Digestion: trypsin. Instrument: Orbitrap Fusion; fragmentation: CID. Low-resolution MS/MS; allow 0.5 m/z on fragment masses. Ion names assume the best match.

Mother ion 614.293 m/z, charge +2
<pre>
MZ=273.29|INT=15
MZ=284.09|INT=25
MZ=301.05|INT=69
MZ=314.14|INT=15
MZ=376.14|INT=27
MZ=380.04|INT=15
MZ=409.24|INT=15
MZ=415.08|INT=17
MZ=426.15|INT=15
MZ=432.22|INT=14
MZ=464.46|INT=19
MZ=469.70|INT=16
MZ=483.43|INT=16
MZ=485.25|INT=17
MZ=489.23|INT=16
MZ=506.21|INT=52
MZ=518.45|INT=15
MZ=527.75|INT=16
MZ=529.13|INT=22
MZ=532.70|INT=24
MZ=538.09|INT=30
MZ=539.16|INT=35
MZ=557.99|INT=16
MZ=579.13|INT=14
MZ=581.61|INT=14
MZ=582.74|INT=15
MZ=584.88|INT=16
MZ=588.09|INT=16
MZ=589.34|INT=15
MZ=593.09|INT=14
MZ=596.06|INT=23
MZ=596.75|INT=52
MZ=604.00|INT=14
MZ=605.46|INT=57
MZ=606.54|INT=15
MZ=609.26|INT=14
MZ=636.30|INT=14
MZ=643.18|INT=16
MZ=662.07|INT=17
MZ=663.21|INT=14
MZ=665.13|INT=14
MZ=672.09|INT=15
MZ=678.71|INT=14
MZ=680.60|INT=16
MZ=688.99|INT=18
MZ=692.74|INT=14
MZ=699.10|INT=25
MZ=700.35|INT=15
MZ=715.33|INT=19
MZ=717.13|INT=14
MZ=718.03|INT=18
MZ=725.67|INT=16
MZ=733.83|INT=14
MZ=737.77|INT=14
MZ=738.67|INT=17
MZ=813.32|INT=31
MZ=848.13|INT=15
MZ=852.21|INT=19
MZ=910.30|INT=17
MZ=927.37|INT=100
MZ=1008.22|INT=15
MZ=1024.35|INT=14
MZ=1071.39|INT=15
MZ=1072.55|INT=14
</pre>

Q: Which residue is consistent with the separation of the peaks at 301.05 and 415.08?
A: The distance between the peaks is 114.03, which fits the residue mass of asparagine (N), 114.04.

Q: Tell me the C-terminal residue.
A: Residue: lysine (K).

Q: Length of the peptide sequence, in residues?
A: Its length is 7 residues.

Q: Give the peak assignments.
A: 376.14: y(1) | 539.16: y(2) | 813.32: y(4) | 927.37: y(5) | 532.70: y(6)²⁺ | 301.05: b(2) | 415.08: b(3) | 529.13: b(4) | 852.21: b(6) | 910.30: y(5)-NH3 | 672.09: b(5)-NH3 | 605.46: precursor-H2O²⁺

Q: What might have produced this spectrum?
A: YHNNC[Carbamidomethyl]YK[TMT6plex] [high]

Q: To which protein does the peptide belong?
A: Sodium- and chloride-dependent betaine transporter (SLC6A12, P48065), residues 311 to 317.

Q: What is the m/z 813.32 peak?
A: m/z 813.32 corresponds to y(4), i.e. the last 4 residues (NCYK), charge 1+.

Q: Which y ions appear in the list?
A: y1, y2, y4, y5 and y6.